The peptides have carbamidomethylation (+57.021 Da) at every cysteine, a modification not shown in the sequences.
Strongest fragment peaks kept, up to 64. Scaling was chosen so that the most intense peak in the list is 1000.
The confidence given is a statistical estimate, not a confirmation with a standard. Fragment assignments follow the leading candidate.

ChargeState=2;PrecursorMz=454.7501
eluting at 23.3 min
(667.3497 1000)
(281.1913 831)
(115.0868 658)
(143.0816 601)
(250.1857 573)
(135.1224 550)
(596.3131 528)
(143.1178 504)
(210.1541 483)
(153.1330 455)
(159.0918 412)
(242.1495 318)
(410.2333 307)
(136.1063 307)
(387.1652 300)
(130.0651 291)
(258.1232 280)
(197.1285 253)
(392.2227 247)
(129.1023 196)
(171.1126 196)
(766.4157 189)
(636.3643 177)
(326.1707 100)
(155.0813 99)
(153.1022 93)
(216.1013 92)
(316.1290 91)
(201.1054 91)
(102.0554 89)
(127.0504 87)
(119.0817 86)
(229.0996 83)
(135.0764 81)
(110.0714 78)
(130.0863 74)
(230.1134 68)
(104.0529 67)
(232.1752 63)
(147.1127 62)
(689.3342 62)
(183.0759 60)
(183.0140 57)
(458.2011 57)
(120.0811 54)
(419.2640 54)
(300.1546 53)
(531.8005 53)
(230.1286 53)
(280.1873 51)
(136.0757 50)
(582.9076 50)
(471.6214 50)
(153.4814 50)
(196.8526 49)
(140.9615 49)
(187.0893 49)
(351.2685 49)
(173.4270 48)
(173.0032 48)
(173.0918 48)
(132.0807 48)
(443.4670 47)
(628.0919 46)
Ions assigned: 153.1330 = y_1; 281.1913 = y_2; 410.2333 = y_3; 596.3131 = y_4; 667.3497 = y_5; 242.1495 = b_2; 135.1224 = y_1-H2O; 136.1063 = y_1-NH3; 392.2227 = y_3-H2O; 387.1652 = internal AWE; 102.0554 = immonium E; 159.0918 = immonium W
ID: QIAWEQK(+6.02) (prob. 99%)
Precursor error: -0.3 ppm
Matched intensity: 43%
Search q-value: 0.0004
Protein: DNA polymerase zeta catalytic subunit (Rev3l, Q61493)

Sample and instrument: Sample species: Mus musculus. The sample: treatment: germ-free. Proteins were proteolysed with trypsin. The experiment used HCD for fragmentation.